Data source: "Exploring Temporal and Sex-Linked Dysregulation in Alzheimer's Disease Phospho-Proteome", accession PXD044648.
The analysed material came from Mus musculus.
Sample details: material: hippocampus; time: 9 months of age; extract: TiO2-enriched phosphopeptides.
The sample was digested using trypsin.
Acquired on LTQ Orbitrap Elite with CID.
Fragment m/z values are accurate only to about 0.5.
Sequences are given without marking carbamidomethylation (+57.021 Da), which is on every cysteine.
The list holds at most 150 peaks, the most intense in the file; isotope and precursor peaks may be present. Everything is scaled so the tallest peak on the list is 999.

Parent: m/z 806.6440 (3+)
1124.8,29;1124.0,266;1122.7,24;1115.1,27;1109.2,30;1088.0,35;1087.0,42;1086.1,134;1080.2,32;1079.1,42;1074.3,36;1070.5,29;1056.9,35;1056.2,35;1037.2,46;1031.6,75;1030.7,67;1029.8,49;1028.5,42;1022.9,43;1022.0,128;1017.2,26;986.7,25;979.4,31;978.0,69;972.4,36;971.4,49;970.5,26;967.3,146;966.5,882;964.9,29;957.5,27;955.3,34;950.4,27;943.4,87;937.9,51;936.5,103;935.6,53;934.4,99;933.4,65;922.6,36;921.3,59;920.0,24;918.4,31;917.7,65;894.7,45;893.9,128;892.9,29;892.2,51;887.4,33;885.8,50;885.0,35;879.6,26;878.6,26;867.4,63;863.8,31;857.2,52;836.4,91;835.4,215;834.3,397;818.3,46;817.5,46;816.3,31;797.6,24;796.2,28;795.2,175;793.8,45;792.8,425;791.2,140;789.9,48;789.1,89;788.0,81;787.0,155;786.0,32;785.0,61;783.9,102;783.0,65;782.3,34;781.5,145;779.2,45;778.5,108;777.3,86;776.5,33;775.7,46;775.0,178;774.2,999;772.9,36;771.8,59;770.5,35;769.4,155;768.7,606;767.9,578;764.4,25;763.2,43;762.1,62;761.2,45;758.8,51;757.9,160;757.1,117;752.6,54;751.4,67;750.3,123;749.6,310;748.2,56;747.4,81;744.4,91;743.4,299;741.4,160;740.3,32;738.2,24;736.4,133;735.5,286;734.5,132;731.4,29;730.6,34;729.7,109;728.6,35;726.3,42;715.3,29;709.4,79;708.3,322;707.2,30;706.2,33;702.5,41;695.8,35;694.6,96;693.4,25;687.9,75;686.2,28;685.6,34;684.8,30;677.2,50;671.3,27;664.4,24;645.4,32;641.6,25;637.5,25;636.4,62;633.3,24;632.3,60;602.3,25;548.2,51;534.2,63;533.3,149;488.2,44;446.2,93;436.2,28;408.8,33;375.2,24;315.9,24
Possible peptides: {"SCDNAS(ph)AKSS(ph)DSDVSDVSAISR": "35%", "SCDNAS(ph)AKSSDS(ph)DVSDVSAISR": "30%", "SCDNAS(ph)AKS(ph)SDSDVSDVSAISR": "20%", "SCDNASAKSS(ph)DS(ph)DVSDVSAISR": "5%"}
Taxon: Mus musculus | Precursor neutral mass: 2416.910 Da
Interpreted peaks under the best match: 375.2 -> y3, 446.2 -> y4, 533.3 -> y5, 534.2 -> y5 isotope, 548.2 -> b5, 632.3 -> y6, 633.3 -> y6 isotope, 734.5 -> b13-H2O 2+, 743.4 -> b13 2+, 747.4 -> y7, 767.9 -> y15-H3PO4 2+, 774.2 -> precursor-H3PO4 3+, 783.9 -> b14-H2O 2+, 792.8 -> b14 2+, 834.3 -> y8, 835.4 -> y8 isotope, 893.9 -> b16 2+, 934.4 -> b17-H2O 2+, 943.4 -> b17 2+, 1086.1 -> y20 2+